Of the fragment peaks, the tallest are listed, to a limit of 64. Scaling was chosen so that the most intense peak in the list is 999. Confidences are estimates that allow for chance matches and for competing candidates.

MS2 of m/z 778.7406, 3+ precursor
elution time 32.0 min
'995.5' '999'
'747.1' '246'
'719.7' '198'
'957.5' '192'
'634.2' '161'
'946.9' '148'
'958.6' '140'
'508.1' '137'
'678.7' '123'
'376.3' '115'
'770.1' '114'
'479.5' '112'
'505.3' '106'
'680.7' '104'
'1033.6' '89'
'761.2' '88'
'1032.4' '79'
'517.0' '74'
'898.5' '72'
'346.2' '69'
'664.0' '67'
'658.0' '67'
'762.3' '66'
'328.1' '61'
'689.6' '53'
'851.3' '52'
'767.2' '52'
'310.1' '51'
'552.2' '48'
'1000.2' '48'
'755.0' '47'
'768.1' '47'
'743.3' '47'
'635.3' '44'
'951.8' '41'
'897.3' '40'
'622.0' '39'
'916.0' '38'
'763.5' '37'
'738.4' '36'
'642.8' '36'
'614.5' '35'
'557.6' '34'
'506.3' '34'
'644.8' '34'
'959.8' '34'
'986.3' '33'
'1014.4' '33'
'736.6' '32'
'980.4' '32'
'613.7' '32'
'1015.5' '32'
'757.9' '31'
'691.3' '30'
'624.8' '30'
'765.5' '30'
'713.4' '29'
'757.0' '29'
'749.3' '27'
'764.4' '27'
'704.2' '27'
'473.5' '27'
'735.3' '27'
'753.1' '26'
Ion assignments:
- 995.5: y17++
- 747.1: y4
- 719.7: y12++
- 957.5: y6
- 634.2: y3
- 946.9: y16++
- 958.6: y6 isotope
- 376.3: y1
- 479.5: y6++
- 505.3: y2
- 680.7: b14-H2O++ or b14-NH3++
- 346.2: b3
- 635.3: y3 isotope
- 897.3: b8
- 506.3: y2 isotope
Assignment: (+42.01)-SSEPPPPYPGGPTAPLLEEK(+229.16) - high
Modifications: acetylation on the N-terminus and a TMT 6/10/11-plex tag on K20 | Molecular formula: C104[13C]4H165N22[15N]O34 | Monoisotopic mass: 2333.1994 Da | Error: +0.3 ppm | Matched intensity: 53% | Bond coverage: 8 of 19 | Neutral mass: 2333.200 Da | Residues whose order the peaks leave open: S1-E3, P5-Y8, P9-A14, P15-L16

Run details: The biological material was derived from Homo sapiens. Sample conditions: material: cells (streptavidin-enriched proximity-labeled proteins); genotype: doxycycline-inducible AT1R-APEX overexpression; extract: biotin-streptavidin enrichment; method: TMT multiplexed labeling, Orbitrap. The proteins were cleaved with trypsin. The method of fragmentation was CID. Fragment masses are of low resolution, good to about 0.5 m/z.